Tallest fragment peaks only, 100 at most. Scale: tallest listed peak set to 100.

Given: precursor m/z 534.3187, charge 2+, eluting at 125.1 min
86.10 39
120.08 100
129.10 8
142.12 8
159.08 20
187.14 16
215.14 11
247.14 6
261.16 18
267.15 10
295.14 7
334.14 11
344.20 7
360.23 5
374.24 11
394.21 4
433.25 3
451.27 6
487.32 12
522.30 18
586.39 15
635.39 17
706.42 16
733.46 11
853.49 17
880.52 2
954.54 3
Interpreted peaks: y3 +YLR = 451.27 | y4 +A = 522.30 | y5 +I = 635.39 | y6 +A = 706.42 | y7 +F = 853.49 | y8 +T = 954.54 | b2 +LT = 215.14 | b4 +FA = 433.25 | b3-18 = 344.20 | a2 = 187.14 | imm L/I = 86.10 | imm F = 120.08
Assignment: LTFAIAYLR
How sure: 99%
Other candidates: none found
Monoisotopic mass: 1066.6175 Da
Share of listed intensity explained: 63%
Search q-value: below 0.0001
Protein: Alkyldihydroxyacetonephosphate synthase (ads-1, O45218)
Residues: 436-444
Taxon: Caenorhabditis elegans
Another precursor seems to contribute: DAFFVIINK (2+, m/z 533.80): y2 = 261.16 | b3 = 334.14 | y3 = 374.24 | y4 = 487.32 | y5 = 586.39 | y6 = 733.46

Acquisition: Sample: Caenorhabditis elegans. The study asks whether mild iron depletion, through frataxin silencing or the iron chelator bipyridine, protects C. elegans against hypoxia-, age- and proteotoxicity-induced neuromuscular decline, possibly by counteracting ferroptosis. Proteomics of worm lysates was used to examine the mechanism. Sample conditions: material: whole worms; extract: tryptic digest of worm lysate. Digestion protease: trypsin. Instrument of acquisition: Q Exactive.